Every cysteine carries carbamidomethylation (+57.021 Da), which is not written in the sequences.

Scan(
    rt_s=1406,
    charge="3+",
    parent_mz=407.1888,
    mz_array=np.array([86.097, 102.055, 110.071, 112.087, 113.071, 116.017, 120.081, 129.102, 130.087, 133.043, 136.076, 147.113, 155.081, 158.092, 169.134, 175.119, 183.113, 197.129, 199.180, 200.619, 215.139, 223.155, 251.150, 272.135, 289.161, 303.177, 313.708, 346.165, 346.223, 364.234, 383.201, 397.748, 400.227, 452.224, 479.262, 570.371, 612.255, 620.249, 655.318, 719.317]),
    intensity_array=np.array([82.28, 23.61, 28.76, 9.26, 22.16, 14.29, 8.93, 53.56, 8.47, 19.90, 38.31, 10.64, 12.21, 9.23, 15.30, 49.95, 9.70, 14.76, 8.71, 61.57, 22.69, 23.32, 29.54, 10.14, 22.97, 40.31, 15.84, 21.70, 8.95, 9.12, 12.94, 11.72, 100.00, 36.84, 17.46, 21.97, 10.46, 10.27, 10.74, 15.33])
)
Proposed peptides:
#1 HIIDECYNR [99%]
PTMs: only the fixed ones; Monoisotopic mass: 1218.5452 Da; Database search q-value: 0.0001; Order not shown by the fragments: H1-I2
Peak identities: 86.10 = immonium L/I; 102.06 = immonium E; 110.07 = immonium H; 112.09 = immonium R-NH3; 133.04 = immonium C(cam); 136.08 = immonium Y; 158.09 = y1-NH3; 175.12 = y1; 223.16 = a2; 251.15 = b2; 272.14 = y2-NH3; 289.16 = y2; 346.22 = b3-H2O; 364.23 = b3; 452.22 = y3; 479.26 = b4; 612.26 = y4

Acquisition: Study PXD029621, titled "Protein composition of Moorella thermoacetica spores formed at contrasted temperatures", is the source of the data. This one is from Moorella thermoacetica ATCC 39073. Spores lysed by bead beating, proteins given a short SDS-PAGE migration and in-gel trypsin digestion; nanoLC C18 75-min gradient on a Q Exactive Plus, data-dependent HCD, label-free spectral counting. Sample details: strain: ATCC 39073; material: spores; treatment: sporulation at 55 °C; medium: meat liver agar; extract: total spore protein extract. The digest was prepared with trypsin. Instrument: Exactive Plus, HCD.